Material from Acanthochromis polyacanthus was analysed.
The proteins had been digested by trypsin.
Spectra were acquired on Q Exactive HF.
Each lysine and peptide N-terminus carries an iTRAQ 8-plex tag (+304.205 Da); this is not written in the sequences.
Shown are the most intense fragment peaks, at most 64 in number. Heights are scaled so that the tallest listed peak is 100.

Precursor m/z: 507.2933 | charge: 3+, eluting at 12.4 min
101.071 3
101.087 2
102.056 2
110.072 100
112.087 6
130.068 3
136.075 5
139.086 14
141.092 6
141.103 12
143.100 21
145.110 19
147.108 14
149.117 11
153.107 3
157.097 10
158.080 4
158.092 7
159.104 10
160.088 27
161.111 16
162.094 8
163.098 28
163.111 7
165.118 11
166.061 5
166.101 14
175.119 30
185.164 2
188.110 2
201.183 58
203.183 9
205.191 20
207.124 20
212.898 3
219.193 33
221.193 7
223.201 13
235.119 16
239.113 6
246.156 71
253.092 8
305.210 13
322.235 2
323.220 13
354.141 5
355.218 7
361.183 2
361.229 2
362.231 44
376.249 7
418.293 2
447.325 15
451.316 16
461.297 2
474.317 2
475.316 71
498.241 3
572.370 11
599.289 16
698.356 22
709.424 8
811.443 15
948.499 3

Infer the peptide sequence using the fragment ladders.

The neutral mass calculated from the precursor m/z 507.2933 and charge 3+ is 1518.858 Da.

The y series is read from the C-terminus and starts from water plus a proton (19.018):
y1 175.119: +156.101 = R
y2 246.156: +71.037 = A
y3 361.183: +115.027 = D
y4 498.241: +137.058 = H
y5 599.289: +101.048 = T
y6 698.356: +99.067 = V
y7 811.443: +113.087 = L/I
y8 948.499: +137.056 = H
Step from the last y ion to MH+: 571.37 = residues left unassigned

b series (read from the N-terminus; start 1.007, a proton):
b1 362.231: +361.224 = G with the terminal +304.21
b2 475.316: +113.085 = L/I
b3 572.370: +97.054 = P
b4 709.424: +137.054 = H

GIPHLVTHDAR matches; calculated mass 1518.857 Da. The ladders do not distinguish L from I.

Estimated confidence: firm, 99%
Peaks accounted for:
mz,ion
110.07,imm H
112.09,imm R-NH3
158.09,y1-NH3
175.12,y1
207.12,internal PH-CO
235.12,internal PH
239.11,internal TH
246.16,y2
253.09,internal HD
305.21,cleaved tag
354.14,internal THD
355.22,b4²⁺
361.18,y3
362.23,b1
447.33,a2
461.30,b6²⁺
475.32,b2
498.24,y4
572.37,b3
599.29,y5
698.36,y6
709.42,b4
811.44,y7
948.50,y8